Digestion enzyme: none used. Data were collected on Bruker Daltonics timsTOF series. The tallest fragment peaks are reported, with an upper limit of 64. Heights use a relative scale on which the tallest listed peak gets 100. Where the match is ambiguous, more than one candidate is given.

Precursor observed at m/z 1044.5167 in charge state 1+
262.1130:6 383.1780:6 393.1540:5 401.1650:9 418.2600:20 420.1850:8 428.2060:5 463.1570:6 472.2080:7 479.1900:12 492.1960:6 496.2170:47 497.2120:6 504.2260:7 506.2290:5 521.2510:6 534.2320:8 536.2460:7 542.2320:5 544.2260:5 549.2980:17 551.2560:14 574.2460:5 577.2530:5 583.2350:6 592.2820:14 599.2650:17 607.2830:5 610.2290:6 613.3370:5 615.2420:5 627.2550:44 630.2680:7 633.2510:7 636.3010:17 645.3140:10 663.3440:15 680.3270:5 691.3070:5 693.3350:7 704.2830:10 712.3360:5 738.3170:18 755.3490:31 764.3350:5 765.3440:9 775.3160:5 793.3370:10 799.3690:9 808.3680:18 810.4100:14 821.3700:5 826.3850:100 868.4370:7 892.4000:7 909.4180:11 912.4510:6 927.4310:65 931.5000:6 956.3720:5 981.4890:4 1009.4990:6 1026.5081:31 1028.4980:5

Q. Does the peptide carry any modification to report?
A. The answer is no.

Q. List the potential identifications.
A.
1. YAFNMKATV - almost certain

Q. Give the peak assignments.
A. 826.3850 b7 | 927.4310 b8 | 496.2170 b4 | 627.2550 b5 | 755.3490 b6 | 1026.5081 precursor-H2O | 418.2600 y4 | 738.3170 b6-NH3 | 808.3680 b7-H2O | 599.2650 a5 | 549.2980 y5 | 663.3440 y6 | 810.4100 y7 | 479.1900 b4-NH3 | 909.4180 b8-H2O | 497.2120 b4 iso1 | 262.1130 int. FN | 521.2510 int. FNMK | 610.2290 b5-NH3 | 393.1540 int. FNM

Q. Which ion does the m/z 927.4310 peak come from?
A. The peak at m/z 927.4310 is b8: the first 8 residues (YAFNMKAT), charge 1+.

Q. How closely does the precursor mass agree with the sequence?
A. Error in ppm: -1.5 (calculated m/z 1044.5183).

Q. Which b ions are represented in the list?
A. b4, b5, b6, b7 and b8.